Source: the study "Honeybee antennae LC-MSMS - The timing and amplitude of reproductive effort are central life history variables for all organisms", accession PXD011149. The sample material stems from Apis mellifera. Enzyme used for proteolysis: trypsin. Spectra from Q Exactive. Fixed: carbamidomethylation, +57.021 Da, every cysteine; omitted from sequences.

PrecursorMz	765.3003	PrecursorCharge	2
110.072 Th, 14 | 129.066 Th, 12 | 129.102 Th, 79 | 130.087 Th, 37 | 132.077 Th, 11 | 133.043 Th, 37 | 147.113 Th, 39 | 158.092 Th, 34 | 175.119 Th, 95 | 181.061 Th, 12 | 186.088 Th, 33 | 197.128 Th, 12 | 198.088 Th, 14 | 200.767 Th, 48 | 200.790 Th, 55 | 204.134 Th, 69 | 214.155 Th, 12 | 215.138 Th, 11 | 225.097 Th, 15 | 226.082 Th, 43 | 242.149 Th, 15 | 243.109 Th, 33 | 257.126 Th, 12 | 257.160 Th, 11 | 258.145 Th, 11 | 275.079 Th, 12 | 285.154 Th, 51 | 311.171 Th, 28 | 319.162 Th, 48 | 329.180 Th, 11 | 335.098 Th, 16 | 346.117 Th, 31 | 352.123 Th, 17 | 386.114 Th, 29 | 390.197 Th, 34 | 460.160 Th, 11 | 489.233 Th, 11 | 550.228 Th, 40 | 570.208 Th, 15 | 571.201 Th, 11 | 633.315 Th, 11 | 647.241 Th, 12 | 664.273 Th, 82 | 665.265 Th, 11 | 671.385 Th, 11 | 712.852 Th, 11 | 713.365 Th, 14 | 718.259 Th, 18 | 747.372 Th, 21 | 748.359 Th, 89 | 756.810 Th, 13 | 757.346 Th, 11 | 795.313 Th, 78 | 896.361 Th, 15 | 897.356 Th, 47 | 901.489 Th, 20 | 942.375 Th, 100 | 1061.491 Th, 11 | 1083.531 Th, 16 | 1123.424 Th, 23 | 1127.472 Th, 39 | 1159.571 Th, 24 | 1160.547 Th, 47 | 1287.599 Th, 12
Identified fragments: y8 (942.38) | y6 (664.27) | y1-18 (129.10) | y7 (795.31) | y2 (204.13) | y3 (319.16) | b2-17 (226.08) | y5 (550.23) | y10 (1127.47) | y1 (147.11) | y1-17 (130.09) | imm. C(cam) (133.04) | y4 (390.20) | int GQ-28 (158.09) | b2 (243.11) | int GQ (186.09) | int CGQ (346.12) | b3-17 (386.11) | b6-17 (718.26) | b2-18 (225.10) | b5-18 (570.21) | y6-17 (647.24) | int NC (275.08) | b4 (460.16) | b5-17 (571.20)
Shortlist:
- QNCGQFMNCADGK (confidence 0.99)
Modifications: only the fixed ones; Precursor mass error: +0.2 ppm; Explained intensity: 53%; Bonds covered: 11 of 12; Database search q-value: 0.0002; Source protein: Protein obstructor-E (413679, A0A7M7R8F8); Protein positions: 138-150; Taxon: Apis mellifera